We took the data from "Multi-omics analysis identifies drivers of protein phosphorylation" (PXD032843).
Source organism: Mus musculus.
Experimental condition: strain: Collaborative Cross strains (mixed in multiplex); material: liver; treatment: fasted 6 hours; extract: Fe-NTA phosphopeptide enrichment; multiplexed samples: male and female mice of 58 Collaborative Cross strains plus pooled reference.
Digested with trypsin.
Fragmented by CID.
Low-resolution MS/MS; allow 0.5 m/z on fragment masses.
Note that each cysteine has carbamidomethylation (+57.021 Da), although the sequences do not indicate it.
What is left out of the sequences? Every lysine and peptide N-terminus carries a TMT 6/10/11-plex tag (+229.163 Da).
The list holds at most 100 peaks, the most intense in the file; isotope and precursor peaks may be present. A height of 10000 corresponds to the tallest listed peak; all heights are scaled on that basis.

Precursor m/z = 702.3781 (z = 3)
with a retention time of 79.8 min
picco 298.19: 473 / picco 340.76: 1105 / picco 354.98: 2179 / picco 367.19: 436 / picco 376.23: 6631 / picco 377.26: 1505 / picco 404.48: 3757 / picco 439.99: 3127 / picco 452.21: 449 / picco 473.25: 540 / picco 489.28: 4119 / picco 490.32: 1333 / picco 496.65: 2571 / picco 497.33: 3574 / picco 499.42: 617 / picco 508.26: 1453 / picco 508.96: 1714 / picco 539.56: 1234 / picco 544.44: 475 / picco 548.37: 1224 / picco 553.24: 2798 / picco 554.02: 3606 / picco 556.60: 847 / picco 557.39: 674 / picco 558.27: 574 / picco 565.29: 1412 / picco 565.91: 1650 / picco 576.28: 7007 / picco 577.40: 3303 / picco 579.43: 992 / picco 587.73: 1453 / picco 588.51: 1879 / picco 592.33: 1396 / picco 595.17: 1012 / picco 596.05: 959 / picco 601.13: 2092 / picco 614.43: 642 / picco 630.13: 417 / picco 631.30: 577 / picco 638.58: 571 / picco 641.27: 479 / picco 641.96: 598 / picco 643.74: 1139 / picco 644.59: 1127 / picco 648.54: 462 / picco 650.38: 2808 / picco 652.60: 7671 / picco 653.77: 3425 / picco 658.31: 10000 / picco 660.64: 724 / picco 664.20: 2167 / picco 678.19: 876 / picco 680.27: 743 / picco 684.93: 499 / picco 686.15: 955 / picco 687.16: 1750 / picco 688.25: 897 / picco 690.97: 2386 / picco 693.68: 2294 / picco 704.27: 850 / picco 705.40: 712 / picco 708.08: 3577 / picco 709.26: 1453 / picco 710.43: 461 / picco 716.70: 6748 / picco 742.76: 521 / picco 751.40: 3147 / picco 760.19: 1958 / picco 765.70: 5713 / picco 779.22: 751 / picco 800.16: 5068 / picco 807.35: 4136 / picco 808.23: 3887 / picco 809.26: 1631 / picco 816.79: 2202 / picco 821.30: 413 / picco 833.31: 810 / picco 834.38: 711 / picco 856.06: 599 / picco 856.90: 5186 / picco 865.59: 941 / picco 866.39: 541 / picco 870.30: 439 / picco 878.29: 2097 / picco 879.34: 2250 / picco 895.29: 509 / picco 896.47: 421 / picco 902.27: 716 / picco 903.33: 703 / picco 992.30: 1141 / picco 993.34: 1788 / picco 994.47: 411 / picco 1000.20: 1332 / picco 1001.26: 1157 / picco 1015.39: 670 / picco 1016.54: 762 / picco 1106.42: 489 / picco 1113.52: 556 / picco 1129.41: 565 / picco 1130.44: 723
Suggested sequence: HGGGGIVANLS(ph)EQSLK 99%
Chemical formula: C82[13C]8H152N23[15N]2O30P
Calculated mass: 2104.1084 Da
Matched intensity: 34%
Bonds covered: 10 of 15
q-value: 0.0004
Source protein: Protein phosphatase 1 regulatory subunit 7 (Ppp1r7, Q3UM45)
Organism: Mus musculus
Explained peaks: 298.19 -> b5++, 367.19 -> b1, 376.23 -> y1, 377.26 -> y1 iso1, 404.48 -> b7++, 439.99 -> b8++, 489.28 -> y2, 490.32 -> y2 iso1, 496.65 -> b9++, 553.24 -> b10++, 565.29 -> y8-H3PO4++, 576.28 -> y3, 577.40 -> y3 iso1, 587.73 -> b11-H3PO4++, 595.17 -> b5, 614.43 -> y8++, 652.60 -> b12-H3PO4++, 680.27 -> a6, 765.70 -> b13++, 807.35 -> b7, 833.31 -> y5, 865.59 -> b15++, 1113.52 -> y7